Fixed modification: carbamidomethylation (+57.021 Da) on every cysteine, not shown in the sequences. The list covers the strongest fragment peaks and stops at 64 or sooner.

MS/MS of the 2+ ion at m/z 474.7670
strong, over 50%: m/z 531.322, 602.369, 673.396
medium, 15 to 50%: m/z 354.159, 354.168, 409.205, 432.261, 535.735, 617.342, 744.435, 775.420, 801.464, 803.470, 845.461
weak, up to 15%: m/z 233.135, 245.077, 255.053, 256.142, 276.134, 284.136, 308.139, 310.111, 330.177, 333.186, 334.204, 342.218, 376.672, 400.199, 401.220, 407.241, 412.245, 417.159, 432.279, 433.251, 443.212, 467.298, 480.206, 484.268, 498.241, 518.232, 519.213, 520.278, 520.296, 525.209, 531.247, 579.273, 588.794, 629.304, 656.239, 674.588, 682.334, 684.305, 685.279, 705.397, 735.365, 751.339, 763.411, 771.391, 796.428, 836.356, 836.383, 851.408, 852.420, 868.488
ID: FGAAAVVTGR 99%
Molecular formula: C42H69N13O12
Theoretical neutral mass: 947.5189 Da
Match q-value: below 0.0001
Protein: DNA polymerase IV (dinB, Q9A5I1)
Organism: Caulobacter vibrioides
Labelled peaks: 531.322 = y5 | 602.369 = y6 | 673.396 = y7 | 801.464 = y9 | 432.261 = y4 | 744.435 = y8 | 333.186 = y3 | 400.199 = b5-H2O | 276.134 = b3

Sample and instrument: Source organism: Caulobacter vibrioides NA1000. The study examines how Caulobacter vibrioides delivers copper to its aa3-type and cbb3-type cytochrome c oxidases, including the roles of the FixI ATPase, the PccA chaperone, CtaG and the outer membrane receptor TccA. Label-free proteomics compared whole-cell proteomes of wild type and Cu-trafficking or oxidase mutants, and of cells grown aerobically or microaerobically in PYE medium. Sample conditions: strain: NA1000; material: whole cells. The sample was digested using trypsin. Data were collected on timsTOF Pro.